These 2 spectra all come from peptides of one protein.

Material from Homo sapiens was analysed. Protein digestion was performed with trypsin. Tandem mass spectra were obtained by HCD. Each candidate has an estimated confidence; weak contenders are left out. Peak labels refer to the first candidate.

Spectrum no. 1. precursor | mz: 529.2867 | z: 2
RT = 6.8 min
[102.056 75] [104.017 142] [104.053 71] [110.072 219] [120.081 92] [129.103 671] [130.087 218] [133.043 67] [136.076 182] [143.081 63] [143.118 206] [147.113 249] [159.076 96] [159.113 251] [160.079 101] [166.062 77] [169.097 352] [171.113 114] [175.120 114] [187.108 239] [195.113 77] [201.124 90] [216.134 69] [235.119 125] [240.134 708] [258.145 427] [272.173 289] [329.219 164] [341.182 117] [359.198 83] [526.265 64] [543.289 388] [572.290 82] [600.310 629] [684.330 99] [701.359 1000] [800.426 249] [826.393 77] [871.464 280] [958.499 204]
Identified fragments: 129.103 y1-18, 130.087 y1-17, 143.118 int. AV-28, 147.113 y1, 159.076 int. SA, 159.113 a2, 169.097 b2-18, 171.113 int. AV, 187.108 b2, 201.124 int. VT, 240.134 b3-18, 258.145 b3, 526.265 y5-17, 543.289 y5, 600.310 y6, 684.330 y7-17, 701.359 y7, 800.426 y8, 871.464 y9, 958.499 y10
Potential peptides:
- VSAVTGPGNQK | 0.99

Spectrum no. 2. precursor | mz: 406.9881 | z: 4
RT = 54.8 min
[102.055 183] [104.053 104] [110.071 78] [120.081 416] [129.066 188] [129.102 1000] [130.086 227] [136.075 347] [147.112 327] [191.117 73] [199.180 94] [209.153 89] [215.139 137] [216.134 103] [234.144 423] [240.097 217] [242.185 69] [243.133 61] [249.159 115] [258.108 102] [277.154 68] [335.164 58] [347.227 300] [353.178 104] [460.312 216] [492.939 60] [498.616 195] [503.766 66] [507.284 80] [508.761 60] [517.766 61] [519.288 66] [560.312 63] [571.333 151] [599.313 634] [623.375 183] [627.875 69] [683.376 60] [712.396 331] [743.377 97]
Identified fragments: 102.055 Imm-E, 120.081 Imm-F, 129.102 y1-18, 130.086 y1-17, 136.075 Imm-Y, 147.112 y1, 215.139 a2, 216.134 y2-18, 234.144 y2, 240.097 int. EQ-18, 242.185 int. IK, 243.133 b2, 249.159 int. YI-28, 258.108 int. EQ, 277.154 int. YI, 347.227 y3, 353.178 b3-18, 460.312 y4, 507.284 y8(2+), 519.288 int. KFDK, 571.333 y9(2+), 623.375 y5, 627.875 y10(2+)
Potential peptides:
- IEQIKFDKYILSK | 0.99

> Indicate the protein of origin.
Centrosome-associated protein ALMS1 (ALMS1, Q8TCU4).